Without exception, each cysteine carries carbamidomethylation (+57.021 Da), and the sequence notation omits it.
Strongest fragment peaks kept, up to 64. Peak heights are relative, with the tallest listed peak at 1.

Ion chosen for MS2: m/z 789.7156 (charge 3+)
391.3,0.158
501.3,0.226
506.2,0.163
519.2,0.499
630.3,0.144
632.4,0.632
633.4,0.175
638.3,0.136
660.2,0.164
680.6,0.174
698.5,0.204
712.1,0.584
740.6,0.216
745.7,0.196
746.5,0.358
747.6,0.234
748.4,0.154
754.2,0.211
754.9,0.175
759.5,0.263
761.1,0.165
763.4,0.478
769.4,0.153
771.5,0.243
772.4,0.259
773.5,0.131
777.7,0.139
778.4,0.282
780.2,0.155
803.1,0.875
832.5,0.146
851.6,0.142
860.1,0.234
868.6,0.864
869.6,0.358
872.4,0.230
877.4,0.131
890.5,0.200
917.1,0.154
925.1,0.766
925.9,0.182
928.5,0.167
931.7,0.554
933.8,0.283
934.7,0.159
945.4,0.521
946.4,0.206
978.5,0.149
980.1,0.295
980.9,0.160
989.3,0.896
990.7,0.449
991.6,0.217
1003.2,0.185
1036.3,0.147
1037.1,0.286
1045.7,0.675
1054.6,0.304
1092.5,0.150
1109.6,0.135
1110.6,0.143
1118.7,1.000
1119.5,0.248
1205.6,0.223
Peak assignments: y_5 at 519.2, y_6 +I at 632.4, y_7 +M at 763.4, y_12++ at 638.3, y_13++ +F at 712.1, y_17++ at 931.7, y_18++ +D at 989.3, y_19++ +I at 1045.7, b_3 +NYI at 391.3, b_4 +D at 506.2, b_8 at 945.4, b_9 +F at 1092.5, b_13++ at 746.5, b_14++ +L at 803.1, b_15++ +M at 868.6, b_16++ +I at 925.1, b_19++ +GDS at 1054.6, b_20++ +K at 1118.7, y_5-H2O at 501.3, b_20-H2O++ at 1109.6, y_6 isotope at 633.4, b_8 isotope at 946.4
Sequence: NYIDPDNIFGNNNLMIGDSKL (prob. 99%)
Intensity explained: 55%; Cleavages seen: 11 of 20; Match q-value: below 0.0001; Order not shown by the fragments: N1-Y2, P5-I8, G10-N13, G17-S19

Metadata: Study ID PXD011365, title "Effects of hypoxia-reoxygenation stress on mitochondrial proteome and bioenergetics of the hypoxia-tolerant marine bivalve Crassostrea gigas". Species: Magallana gigas. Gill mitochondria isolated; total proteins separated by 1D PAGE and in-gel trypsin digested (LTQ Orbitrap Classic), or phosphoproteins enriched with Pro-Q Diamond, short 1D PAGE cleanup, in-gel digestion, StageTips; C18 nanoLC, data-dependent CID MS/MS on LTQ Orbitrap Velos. Recorded for this sample: material: gill mitochondria; extract: phosphoprotein-enriched mitochondrial proteins. The peptides result from digestion with trypsin. Fragment tolerance: 0.5 m/z.